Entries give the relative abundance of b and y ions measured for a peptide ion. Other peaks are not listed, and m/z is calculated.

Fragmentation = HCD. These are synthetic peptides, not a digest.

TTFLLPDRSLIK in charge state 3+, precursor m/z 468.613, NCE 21
(601.369 999) y10++
(527.835 186) y9++
(203.103 175) b2
(651.893 106) y11++
(471.293 103) y8++
(414.751 58) y7++
(828.494 47) y7
(147.113 18) y1
(941.578 12) y8
(350.171 9) b3
(616.414 7) y5
(260.197 6) y2
(308.711 6) y5++

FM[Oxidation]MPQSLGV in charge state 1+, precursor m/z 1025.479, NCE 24
(851.379 999) b7
(600.335 912) y6
(731.376 359) y7
(908.400 174) b8
(738.295 170) b6
(651.263 167) b5
(426.152 76) b3
(295.111 32) b2
(523.204 10) b4
(375.224 8) y4

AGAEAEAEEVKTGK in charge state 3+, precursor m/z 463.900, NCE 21
(659.828 999) y13++
(531.277 982) y10++
(595.799 821) y11++
(631.317 763) y12++
(495.759 279) y9++
(129.066 274) b2
(200.103 196) b3
(431.237 143) y8++
(329.146 139) b4
(861.468 52) y8
(661.388 50) y6
(400.183 48) b5
(529.225 34) b6
(147.113 31) y1
(790.430 30) y7
(433.277 28) y4
(266.676 26) y5++
(532.345 25) y5
(395.719 21) y7++
(331.198 20) y6++
(305.182 19) y3
(204.134 18) y2

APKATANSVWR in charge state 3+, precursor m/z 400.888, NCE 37
(361.198 999) y2
(175.119 461) y1
(547.299 285) y4
(460.267 198) y3
(469.277 129) b5
(297.192 101) b3
(368.229 87) b4
(661.342 83) y5
(169.097 76) b2
(904.464 60) y8
(235.142 33) b5++
(833.426 33) y7
(732.379 16) y6
(565.309 14) y10++
(274.153 12) y4++
(741.389 11) b8
(1032.558 9) y9
(230.637 7) y3++
(516.783 5) y9++

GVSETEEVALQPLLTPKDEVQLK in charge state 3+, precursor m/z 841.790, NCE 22
(846.998 999) y15++
(811.480 539) y14++
(896.533 476) y16++
(961.054 427) y17++
(1076.099 359) y19++
(1025.575 347) y18++
(754.938 341) y13++
(690.909 259) y12++
(831.373 201) b8
(1184.136 134) y21++
(732.305 125) b7
(902.410 115) b9
(474.219 114) b5
(603.262 103) b6
(529.298 101) y9++
(373.172 89) b4
(157.097 89) b2
(244.129 79) b3
(1140.620 76) y20++
(1015.494 65) b10
(1380.810 42) y12
(956.541 23) y8
(1143.553 23) b11
(478.774 20) y8++
(147.113 17) y1
(260.197 12) y2
(616.366 11) y5